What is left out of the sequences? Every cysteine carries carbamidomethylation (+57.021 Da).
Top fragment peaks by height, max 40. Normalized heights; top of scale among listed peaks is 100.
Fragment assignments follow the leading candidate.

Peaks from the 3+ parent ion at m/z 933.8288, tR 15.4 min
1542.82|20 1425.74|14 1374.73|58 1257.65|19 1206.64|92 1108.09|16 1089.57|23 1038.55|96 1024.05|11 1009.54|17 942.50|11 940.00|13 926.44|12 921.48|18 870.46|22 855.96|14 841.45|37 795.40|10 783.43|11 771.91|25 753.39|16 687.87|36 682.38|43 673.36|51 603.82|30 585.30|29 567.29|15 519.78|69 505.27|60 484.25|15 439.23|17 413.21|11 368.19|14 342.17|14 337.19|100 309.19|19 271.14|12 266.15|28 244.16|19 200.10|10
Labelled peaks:
200.10: b2+
244.16: y2+
266.15: internal PAP
271.14: b3+
337.19: internal PAPA
342.17: b4+
368.19: internal PAAQ
413.21: b5+
439.23: internal PAAQA
484.25: b6+
505.27: internal PAPAPA
519.78: y11++
567.29: b7-H2O+
585.30: b7+
603.82: y13++
682.38: y7+
687.87: y15++
753.39: b9+
771.91: y17++
783.43: y8+
855.96: y19++
870.46: y9+
921.48: b11+
940.00: y21++
1024.05: y23++
1038.55: y11+
1089.57: b13+
1108.09: y25++
1206.64: y13+
1257.65: b15+
1374.73: y15+
1425.74: b17+
1542.82: y17+
Top candidate: AQAAAATPAPAPAPAPAPAPAPASTPAAQAPK
Assignment confidence: confident, 99%
Close rivals: none found
Mods: none; Calculated mass: 2798.4715 Da; Bond coverage: 17 of 31; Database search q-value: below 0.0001; From protein: Ribosomal protein L29 (RPL29, A0A8P0SQB0); Location: 210-241

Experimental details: The material is from Canis lupus lupus. The sample: material: periodontal ligament stem cells. The protease here was trypsin. Analysis was carried out on Q Exactive.